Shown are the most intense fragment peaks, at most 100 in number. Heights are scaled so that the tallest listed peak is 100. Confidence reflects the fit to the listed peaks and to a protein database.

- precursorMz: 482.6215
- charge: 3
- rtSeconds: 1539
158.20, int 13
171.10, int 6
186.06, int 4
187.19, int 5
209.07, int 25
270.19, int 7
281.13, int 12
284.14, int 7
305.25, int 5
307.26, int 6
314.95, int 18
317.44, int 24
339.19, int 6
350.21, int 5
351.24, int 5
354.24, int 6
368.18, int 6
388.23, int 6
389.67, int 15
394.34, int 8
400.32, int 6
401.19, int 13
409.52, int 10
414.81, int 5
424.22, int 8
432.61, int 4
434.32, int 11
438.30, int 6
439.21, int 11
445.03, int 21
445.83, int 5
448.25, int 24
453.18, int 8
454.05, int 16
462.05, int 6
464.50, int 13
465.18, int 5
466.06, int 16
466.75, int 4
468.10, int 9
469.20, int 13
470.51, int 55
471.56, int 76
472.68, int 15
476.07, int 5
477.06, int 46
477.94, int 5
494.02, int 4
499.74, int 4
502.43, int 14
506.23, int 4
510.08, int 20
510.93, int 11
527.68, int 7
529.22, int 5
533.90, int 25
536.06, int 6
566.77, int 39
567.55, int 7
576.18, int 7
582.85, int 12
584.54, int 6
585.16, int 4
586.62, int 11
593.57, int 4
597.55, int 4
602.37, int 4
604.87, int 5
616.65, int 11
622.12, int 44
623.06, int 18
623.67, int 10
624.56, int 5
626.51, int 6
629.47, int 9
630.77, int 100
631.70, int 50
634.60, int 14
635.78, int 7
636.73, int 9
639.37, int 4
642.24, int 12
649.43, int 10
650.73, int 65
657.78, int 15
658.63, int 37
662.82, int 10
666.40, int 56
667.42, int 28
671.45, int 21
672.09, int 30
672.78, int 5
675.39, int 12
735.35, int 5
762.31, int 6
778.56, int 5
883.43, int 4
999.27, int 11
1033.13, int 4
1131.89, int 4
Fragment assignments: a2 or b3^2 = 158.20; b2 = 186.06; b3 = 314.95; y3 = 317.44; y4 = 388.23; y7^2 = 389.67; parent-H2O^3 = 477.06; y5 = 502.43; y9^2 = 510.08; y10^2 = 566.77; y11-H2O^2 = 622.12; y11^2 = 630.77; y6 = 649.43; b12^2 = 650.73; y12^2 = 666.40; y10 = 1131.89
Ranking:
1) NAELLKKFNAGLK - very strong, 99%
Mods: none | Formula: C66H112N18O18 | Calculated monoisotopic mass: 1444.8402 Da | Error: +1.7 ppm | Bond coverage: 10 of 12 | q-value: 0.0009 | From protein: Polar amino acid ABC transporter, substrate binding and permease protein (lp_0802, F9UM22) | Protein positions: 219-231 | Species: Lactiplantibacillus plantarum | Residues the ladder does not order: L5-K6, G11-L12

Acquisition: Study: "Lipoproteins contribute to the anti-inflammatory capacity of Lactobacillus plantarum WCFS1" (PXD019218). The analysed material came from Lactiplantibacillus plantarum WCFS1. The sample: strain: WCFS1; material: culture supernatant proteins; medium: chemically defined medium; extract: TCA precipitation, SDS-PAGE gel slices; genotype: lgt deletion mutant; fraction: gel slice 5. Digestion of the proteins employed trypsin. Precursors were fragmented using CID; instrument: LTQ Orbitrap. Fragment masses are of low resolution, good to about 0.5 m/z.